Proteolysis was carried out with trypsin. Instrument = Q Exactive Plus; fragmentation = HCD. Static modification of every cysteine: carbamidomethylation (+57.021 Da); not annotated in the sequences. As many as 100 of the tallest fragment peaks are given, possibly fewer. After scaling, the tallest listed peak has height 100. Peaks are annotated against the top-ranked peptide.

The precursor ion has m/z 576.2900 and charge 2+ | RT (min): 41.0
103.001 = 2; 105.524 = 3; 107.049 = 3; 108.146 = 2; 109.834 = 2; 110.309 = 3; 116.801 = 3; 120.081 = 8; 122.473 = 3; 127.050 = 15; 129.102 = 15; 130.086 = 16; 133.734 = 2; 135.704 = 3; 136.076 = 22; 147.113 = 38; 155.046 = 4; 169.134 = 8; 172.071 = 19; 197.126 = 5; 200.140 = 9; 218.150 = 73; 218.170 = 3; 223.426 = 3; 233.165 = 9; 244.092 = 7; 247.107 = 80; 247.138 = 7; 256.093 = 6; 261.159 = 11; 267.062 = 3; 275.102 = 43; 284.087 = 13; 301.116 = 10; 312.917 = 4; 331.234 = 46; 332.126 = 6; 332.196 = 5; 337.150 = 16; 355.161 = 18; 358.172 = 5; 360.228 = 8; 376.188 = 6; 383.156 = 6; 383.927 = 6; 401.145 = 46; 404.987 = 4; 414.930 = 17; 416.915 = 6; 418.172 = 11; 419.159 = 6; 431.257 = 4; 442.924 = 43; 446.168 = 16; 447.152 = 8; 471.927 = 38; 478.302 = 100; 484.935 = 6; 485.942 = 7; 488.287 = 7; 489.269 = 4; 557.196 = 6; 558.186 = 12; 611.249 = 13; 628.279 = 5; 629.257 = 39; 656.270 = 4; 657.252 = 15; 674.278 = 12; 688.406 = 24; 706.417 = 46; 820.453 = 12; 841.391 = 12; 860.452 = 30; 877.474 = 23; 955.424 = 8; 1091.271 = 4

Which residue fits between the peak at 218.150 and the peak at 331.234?
That is a gap of 113.084, so it matches leucine or isoleucine (L/I) (residue mass 113.084).

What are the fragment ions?
y1 +K (147.113) | y2 +A (218.150) | y3 +L (331.234) | y4 +F (478.302) | y6 +EV (706.417) | y7 +N (820.453) | y8 +G (877.474) | b2 +[Gln->pyro-Glu]-QY (275.102) | b3 +G (332.126) | b4 +N (446.168) | b6 +EV (674.278) | y1-H2O (129.102) | y1-NH3 (130.086) | y2-H2O (200.140) | y6-H2O (688.406) | y8-NH3 (860.452) | b5-H2O (557.196) | b5-NH3 (558.186) | b6-H2O (656.270) | b6-NH3 (657.252) | a2 (247.107) | a4 (418.172) | internal GN (172.071) | internal FL-CO (233.165) | internal NE (244.092) | internal FL (261.159) | internal GNE (301.116) | internal FLA (332.196) | internal VFL (360.228) | internal EVF (376.188) | internal EVFL (489.269) | immonium F (120.081) | immonium Y (136.076)

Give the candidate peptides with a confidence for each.
#1 [Gln->pyro-Glu]-QYGNEVFLAK (99%)

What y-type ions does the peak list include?
y1, y2, y3, y4, y6, y7 and y8.

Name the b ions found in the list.
b2, b3, b4 and b6.

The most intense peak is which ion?
m/z 478.302: y4, the last 4 residues (FLAK), charge 1+.